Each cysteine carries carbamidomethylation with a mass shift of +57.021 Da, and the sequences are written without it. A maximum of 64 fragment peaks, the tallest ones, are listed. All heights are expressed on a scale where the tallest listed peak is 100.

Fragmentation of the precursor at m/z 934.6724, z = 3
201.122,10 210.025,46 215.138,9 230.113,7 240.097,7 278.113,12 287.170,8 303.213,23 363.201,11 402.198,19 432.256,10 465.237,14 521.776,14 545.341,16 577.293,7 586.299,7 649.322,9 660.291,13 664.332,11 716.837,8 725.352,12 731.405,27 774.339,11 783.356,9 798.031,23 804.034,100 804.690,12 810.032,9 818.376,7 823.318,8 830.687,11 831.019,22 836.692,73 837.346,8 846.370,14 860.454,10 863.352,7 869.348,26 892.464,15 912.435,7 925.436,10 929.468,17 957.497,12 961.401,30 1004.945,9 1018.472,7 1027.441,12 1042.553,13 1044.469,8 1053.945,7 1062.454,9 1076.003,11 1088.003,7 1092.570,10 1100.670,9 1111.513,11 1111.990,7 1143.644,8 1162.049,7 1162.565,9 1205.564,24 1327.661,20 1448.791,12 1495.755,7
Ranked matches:
#1 TGKDSGNWDT[+79.9663]S[+79.9663]GS[+79.9663]ELS[+79.9663]EGELEKR (confidence 0.99)
Modifications: phosphorylation on T10, phosphorylation on S11, phosphorylation on S13 and phosphorylation on S16; Calculated monoisotopic mass: 2800.9909 Da; Protein's organism: Mus musculus; Precursor neutral mass: 2800.995 Da; Order not shown by the fragments: T1-K3, S5-N7, T10-L15, G18-E19, K22-R23
Peaks accounted for:
mz,ion
303.213,y(2)
432.256,y(3)
545.341,y(4)
731.405,y(6)
860.454,y(7)
1027.441,y(8)
287.170,b(3)
402.198,b(4)
660.291,b(7)
846.370,b(8)
961.401,b(9)
929.468,y(8)-H3PO4
465.237,y(8)-H3PO4(2+)
1042.553,y(9)-H3PO4
521.776,y(9)-H3PO4(2+)
586.299,y(10)-H3PO4(2+)
818.376,a(8)

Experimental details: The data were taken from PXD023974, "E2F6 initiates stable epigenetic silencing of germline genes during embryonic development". The material is from Mus musculus. Run on Q Exactive Plus.